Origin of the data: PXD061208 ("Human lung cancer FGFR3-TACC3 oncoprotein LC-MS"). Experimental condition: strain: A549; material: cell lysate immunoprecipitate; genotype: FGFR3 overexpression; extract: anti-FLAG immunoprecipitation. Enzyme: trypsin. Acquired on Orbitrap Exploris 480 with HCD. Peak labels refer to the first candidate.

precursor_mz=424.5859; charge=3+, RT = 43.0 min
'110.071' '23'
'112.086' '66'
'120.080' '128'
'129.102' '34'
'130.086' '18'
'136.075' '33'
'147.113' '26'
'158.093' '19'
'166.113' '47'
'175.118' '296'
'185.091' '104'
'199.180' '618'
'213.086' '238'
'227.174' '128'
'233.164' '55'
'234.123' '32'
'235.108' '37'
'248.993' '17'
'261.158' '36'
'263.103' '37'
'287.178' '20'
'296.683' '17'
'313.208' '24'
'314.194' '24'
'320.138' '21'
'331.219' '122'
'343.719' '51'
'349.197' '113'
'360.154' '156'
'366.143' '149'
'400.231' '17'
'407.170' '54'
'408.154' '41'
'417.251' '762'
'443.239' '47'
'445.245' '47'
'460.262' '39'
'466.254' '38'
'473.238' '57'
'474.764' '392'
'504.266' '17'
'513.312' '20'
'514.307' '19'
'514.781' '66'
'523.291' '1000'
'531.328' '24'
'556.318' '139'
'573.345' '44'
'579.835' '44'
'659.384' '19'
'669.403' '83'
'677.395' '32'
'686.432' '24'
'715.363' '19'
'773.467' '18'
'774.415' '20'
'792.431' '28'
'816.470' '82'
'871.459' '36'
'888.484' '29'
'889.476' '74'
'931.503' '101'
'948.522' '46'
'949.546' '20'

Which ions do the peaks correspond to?
* 175.118 = y1 +R
* 331.219 = y2 +R
* 166.113 = y2 2+
* 460.262 = y3 +E
* 573.345 = y4 +L
* 287.178 = y4 2+
* 686.432 = y5 +L
* 343.719 = y5 2+
* 417.251 = y6 2+ +F
* 948.522 = y7 +D
* 474.764 = y7 2+
* 523.291 = y8 2+ +P
* 349.197 = y8 3+
* 579.835 = y9 2+ +L
* 227.174 = b2 +LL
* 158.093 = y1-NH3
* 313.208 = y2-H2O
* 314.194 = y2-NH3
* 443.239 = y3-NH3
* 556.318 = y4-NH3
* 669.403 = y5-NH3
* 816.470 = y6-NH3
* 931.503 = y7-NH3
* 466.254 = y7-NH3 2+
* 514.781 = y8-NH3 2+
* 199.180 = a2
* 185.091 = internal PD-CO
* 213.086 = internal PD
* 233.164 = internal FL-CO
* 235.108 = internal DF-CO
* 261.158 = internal FL
* 263.103 = internal DF
* 360.154 = internal PDF
* 473.238 = internal LPDF
* 715.363 = internal PDFLLE
* 112.086 = immonium R-NH3
* 120.080 = immonium F

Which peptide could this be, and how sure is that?
  LLPDFLLERR: 99%